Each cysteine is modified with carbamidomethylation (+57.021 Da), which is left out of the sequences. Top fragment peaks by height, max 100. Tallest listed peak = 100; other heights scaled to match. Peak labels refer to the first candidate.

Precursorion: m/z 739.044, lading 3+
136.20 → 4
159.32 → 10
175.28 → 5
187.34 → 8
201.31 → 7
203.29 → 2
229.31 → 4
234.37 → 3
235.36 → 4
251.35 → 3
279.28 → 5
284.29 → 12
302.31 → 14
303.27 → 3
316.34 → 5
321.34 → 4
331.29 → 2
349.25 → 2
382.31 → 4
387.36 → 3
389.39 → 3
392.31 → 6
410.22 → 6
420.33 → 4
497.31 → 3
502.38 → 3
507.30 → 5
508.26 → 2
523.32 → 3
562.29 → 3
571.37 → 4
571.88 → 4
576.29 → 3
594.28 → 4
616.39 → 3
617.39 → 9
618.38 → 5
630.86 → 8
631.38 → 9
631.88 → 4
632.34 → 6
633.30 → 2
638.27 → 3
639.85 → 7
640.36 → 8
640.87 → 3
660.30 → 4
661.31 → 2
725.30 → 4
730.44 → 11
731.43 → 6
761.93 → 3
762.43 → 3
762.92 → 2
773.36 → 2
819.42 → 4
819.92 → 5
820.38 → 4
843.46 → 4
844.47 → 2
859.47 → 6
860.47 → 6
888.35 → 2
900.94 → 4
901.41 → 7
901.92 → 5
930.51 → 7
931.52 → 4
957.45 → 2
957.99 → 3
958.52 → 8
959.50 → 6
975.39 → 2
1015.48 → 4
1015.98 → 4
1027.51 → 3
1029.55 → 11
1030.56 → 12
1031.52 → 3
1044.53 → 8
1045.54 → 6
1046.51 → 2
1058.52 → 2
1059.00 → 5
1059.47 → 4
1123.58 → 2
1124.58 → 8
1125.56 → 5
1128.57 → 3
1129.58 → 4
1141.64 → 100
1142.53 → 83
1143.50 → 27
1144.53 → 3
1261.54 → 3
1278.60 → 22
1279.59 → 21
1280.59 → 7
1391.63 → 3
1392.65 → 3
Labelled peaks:
1141.64 → y10
1142.53 → y10 M+1
1278.60 → y11
1279.59 → y11 M+1
302.31 → b3
284.29 → b3-H2O
730.44 → y6
159.32 → a2
1044.53 → y9
187.34 → b2
639.85 → y11^2+
930.51 → y8
1045.54 → y9 M+1
731.43 → y6 M+1
571.37 → y10^2+
819.42 → y14^2+
136.20 → Y immonium
931.52 → y8 M+1
900.94 → y15^2+
843.46 → y7
502.38 → y4
616.39 → y5
389.39 → y3
761.93 → y13^2+
844.47 → y7 M+1
1058.52 → y18^2+
Sequence: VSDLYDMIHPNSLNNLTIR
Estimated probability: 99%
Other possibilities: nothing close
Elemental formula: C96H155N27O31S
Calculated mass: 2214.1103 Da
Matched intensity: 50%
Bonds covered: 15 of 18
Order not shown by the fragments: M7-I8, T17-R19

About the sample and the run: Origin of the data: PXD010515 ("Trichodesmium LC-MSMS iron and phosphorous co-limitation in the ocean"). The sample originates from Trichodesmium erythraeum IMS101. enzyme=trypsin. The mass spectrometer was Orbitrap Fusion. Fragment tolerance: 0.5 m/z.